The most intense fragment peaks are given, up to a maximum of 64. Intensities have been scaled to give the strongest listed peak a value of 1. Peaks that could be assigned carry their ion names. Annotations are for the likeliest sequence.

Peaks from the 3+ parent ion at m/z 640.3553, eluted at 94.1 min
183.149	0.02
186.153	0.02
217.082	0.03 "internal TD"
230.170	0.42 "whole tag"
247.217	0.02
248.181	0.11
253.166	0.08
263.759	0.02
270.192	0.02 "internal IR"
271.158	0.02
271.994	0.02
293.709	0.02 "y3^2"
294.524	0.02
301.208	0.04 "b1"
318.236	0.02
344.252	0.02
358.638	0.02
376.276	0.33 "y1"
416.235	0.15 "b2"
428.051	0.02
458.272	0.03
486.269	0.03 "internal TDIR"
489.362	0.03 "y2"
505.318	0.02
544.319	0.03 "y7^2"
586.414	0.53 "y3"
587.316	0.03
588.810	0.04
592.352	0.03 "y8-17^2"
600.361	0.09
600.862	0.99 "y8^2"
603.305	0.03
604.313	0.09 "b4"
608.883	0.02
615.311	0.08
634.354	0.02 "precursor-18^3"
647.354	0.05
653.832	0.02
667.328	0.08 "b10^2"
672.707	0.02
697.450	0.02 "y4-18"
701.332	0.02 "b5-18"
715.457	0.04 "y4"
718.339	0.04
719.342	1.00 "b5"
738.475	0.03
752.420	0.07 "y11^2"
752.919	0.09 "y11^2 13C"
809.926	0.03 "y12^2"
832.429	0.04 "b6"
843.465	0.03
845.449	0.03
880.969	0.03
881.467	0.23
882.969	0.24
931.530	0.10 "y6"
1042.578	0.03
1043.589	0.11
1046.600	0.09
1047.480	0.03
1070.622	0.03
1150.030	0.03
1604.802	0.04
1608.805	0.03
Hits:
1. (+229.16)-ADSTDIRSEEPLK(+229.16) [99%]
Chemical formula: C76[13C]8H141N19[15N]2O29 | Calculated mass: 1918.0413 Da | Precursor mass error: +1.4 ppm | Matched intensity: 70% | Cleavages seen: 10 of 12 | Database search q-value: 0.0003 | From protein: Lysine-specific demethylase 3B (KDM3B, Q7LBC6) | Position in protein: 1181-1193 | Measured neutral mass: 1918.044 Da | Order not fixed by the main ion series: S3-T4, S8-E9

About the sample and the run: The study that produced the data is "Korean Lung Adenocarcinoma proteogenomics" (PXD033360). Sample from Homo sapiens. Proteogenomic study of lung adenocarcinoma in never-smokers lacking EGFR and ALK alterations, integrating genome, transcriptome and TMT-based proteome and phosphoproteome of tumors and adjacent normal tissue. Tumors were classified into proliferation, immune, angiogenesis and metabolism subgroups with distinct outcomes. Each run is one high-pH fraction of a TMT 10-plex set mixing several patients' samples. Sample details: material: lung tissue; clinical group: never-smoker lung adenocarcinoma without EGFR or ALK alteration; extract: tryptic peptides, high-pH reversed-phase fraction, global proteome; fraction: 12. Protease: trypsin. Peptides were fragmented with HCD and the spectra were recorded on Q Exactive.